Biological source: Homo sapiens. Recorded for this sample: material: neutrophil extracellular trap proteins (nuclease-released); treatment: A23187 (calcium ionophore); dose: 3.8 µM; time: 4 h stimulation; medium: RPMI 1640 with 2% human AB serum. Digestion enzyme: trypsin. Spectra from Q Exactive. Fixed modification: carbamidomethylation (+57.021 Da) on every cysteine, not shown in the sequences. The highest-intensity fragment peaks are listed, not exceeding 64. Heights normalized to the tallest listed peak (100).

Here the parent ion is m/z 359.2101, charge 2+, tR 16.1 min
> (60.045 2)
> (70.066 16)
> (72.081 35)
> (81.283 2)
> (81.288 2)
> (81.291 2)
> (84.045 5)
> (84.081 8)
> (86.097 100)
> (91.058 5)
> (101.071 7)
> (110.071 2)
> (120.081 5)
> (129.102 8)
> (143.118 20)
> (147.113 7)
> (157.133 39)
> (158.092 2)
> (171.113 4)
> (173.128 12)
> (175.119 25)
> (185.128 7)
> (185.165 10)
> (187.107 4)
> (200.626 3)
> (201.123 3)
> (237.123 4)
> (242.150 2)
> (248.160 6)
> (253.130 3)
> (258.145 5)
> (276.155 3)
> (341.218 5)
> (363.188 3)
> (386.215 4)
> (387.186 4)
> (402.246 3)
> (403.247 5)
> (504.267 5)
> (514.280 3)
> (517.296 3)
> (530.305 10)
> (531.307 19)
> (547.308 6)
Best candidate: AVALDTK - likely, 65%
Peak identities: imm. L/I (86.097) | int(AL-CO) (157.133) | imm. V (72.081) | a2 (143.118) | imm. K-NH3 (84.081) | y1-H2O (129.102) | int(AL) (185.128) | y1 (147.113) | y2 (248.160) | y5 (547.308) | b2 (171.113) | y3 (363.188) | b3 (242.150)